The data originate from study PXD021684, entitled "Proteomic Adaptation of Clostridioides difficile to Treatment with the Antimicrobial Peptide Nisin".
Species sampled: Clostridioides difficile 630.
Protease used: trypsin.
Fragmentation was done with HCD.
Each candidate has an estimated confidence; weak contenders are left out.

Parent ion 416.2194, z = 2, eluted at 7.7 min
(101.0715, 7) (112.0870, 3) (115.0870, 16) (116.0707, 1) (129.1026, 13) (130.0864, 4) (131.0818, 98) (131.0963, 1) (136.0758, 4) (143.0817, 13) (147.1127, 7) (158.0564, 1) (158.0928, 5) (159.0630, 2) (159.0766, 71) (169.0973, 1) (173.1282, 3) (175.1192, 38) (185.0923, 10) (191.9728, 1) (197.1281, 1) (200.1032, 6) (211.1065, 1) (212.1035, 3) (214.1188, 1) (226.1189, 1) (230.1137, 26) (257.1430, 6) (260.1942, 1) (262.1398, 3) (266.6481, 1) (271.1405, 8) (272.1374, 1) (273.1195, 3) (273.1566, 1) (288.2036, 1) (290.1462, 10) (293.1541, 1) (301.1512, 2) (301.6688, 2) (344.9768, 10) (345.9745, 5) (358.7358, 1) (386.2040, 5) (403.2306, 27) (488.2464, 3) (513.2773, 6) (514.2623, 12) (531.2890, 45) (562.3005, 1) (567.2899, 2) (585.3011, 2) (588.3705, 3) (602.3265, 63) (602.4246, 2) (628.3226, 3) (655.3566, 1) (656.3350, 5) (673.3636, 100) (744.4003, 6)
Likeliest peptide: SAAAQLDR
Estimated probability: 99%
Runners-up: nothing close
Mass error: -0.5 ppm
Bonds covered: 7 of 7
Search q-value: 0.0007
Neutral mass: 830.424 Da
Fragment matches: 175.1192: y1+, 290.1462: y2+, 403.2306: y3+, 531.2890: y4+, 602.3265: y5+, 301.6688: y5++, 673.3636: y6+, 744.4003: y7+, 159.0766: b2+, 230.1137: b3+, 301.1512: b4+, 158.0928: y1-NH3+, 272.1374: y2-H2O+, 273.1195: y2-NH3+, 386.2040: y3-NH3+, 513.2773: y4-H2O+, 514.2623: y4-NH3+, 257.1430: y4-H2O++, 585.3011: y5-NH3+, 293.1541: y5-NH3++, 655.3566: y6-H2O+, 656.3350: y6-NH3+, 212.1035: b3-H2O+, 131.0818: a2+, 273.1566: a4+, 115.0870: int(AA-CO), 143.0817: int(AA), 200.1032: int(AQ), 214.1188: int(AAA), 271.1405: int(AAQ), 101.0715: imm. Q, 112.0870: imm. R-NH3